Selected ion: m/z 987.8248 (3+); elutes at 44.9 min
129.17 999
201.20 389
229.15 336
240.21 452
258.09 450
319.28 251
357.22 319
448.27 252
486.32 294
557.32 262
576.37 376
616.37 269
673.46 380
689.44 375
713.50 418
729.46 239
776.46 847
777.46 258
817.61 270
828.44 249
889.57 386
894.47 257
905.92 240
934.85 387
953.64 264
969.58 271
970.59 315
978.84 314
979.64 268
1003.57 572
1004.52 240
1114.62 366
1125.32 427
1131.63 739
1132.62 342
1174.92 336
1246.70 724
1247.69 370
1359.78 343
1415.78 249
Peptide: VEQEKVDLDTEKSTLDQNLSLQESGR
Confidence: 99%
Other possibilities: none close
Modifications: none
Formula: C122H205N35O50
Precursor mass error: -1.6 ppm
Matched intensity: 64%
Cleavages seen: 17 of 25
Source protein: Rootletin-like coiled-coil domain-containing protein (A0A913X998)
Protein positions: 831-856
Taxon: Exaiptasia diaphana
Neutral mass: 2960.453 Da
Fragment assignments: 319.28 [y3]; 448.27 [y4]; 576.37 [y5]; 689.44 [y6]; 776.46 [y7]; 889.57 [y8]; 1003.57 [y9]; 1131.63 [y10]; 1246.70 [y11]; 1359.78 [y12]; 953.64 [y17++]; 1125.32 [y20++]; 1174.92 [y21++]; 229.15 [b2]; 357.22 [b3]; 486.32 [b4]; 713.50 [b6]; 828.44 [b7]; 729.46 [b19+++]; 1114.62 [y10-NH3]; 201.20 [a2]; 777.46 [y7 isotope]; 1004.52 [y9 isotope]; 1132.62 [y10 isotope]; 1247.69 [y11 isotope]

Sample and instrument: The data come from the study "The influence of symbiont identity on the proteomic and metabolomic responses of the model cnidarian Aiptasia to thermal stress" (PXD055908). Sample source (organism): Exaiptasia diaphana. Experimental condition: material: host tissue fraction (symbionts removed). Proteins were subjected to digestion with trypsin. Mass spectrometer: Orbitrap Fusion Lumos. Fragmentation method: HCD. Expect fragment mass errors of up to 0.5 m/z.